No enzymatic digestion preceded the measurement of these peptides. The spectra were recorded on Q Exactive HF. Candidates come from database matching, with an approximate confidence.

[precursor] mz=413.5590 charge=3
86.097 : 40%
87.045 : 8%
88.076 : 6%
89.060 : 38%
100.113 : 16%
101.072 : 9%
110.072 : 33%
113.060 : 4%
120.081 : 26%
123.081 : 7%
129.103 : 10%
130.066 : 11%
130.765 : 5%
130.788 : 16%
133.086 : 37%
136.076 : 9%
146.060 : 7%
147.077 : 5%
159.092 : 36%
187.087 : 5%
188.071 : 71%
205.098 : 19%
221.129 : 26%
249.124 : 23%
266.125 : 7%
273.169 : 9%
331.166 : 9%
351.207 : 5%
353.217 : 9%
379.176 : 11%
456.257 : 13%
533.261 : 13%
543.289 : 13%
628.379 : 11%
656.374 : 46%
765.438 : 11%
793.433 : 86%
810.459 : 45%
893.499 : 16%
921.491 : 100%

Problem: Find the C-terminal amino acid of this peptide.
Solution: Tryptophan, i.e. W.

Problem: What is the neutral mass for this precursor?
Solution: With 1.00728 as the proton mass, (m/z − 1.00728) × 3 = 1237.655 Da.

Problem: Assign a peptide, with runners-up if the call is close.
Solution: RAIDSIHQLW [99%]

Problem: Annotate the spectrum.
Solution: 205.098 [y1], 456.257 [b4], 543.289 [b5], 656.374 [b6], 793.433 [b7], 921.491 [b8], 187.087 [y1-18], 628.379 [a6], 765.438 [a7], 893.499 [a8], 266.125 [internal HQ], 86.097 [immonium L/I], 101.072 [immonium Q], 110.072 [immonium H], 159.092 [immonium W]

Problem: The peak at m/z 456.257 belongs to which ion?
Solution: Ion b4 is the peak at m/z 456.257: the first 4 residues (RAID), charge 1+.

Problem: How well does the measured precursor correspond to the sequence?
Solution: That is an error of -1.3 ppm, since the calculated m/z is 413.5595.

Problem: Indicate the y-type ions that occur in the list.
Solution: y1.

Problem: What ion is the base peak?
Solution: m/z: 921.491 | Ion: b8 | Description: the first 8 residues (RAIDSIHQ), charge 1+